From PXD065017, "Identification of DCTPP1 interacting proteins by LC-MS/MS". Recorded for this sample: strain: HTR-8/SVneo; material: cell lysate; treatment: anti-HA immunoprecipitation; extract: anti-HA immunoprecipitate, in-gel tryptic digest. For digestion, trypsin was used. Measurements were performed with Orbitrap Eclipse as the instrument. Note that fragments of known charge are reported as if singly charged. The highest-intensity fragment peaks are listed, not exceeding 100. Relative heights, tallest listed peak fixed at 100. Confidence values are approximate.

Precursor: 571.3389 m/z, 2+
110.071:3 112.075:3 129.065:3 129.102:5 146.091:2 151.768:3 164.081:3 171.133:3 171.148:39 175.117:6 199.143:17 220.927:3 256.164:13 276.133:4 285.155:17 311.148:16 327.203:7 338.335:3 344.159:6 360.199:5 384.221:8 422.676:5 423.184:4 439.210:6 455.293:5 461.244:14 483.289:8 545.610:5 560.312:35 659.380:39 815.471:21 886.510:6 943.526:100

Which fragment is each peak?
y1 = 175.117, y3 = 360.199, y4 = 461.244, y5 = 560.312, y6 = 659.380, y7 = 815.471, y8 = 886.510, y9 = 943.526, b2 = 199.143, b3 = 256.164, b4 = 327.203, b5 = 483.289, a2 = 171.148, a5 = 455.293, int. GA = 129.065, int. GAK[Formyl] = 285.155, int. VGAK[Formyl] = 384.221

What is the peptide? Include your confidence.
VVGAK[Formyl]VVTNAR
Conf.: 0.90

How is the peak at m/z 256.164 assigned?
m/z 256.164 is identified as b3, representing the first 3 residues (VVG), charge 1+.

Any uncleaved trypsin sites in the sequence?
Missed sites: 0.

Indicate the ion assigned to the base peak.
For m/z 943.526, the assignment is y9: the last 9 residues (GAKVVTNAR), charge 1+.

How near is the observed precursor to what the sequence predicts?
The computed m/z is 571.3380; the error is therefore +1.5 ppm.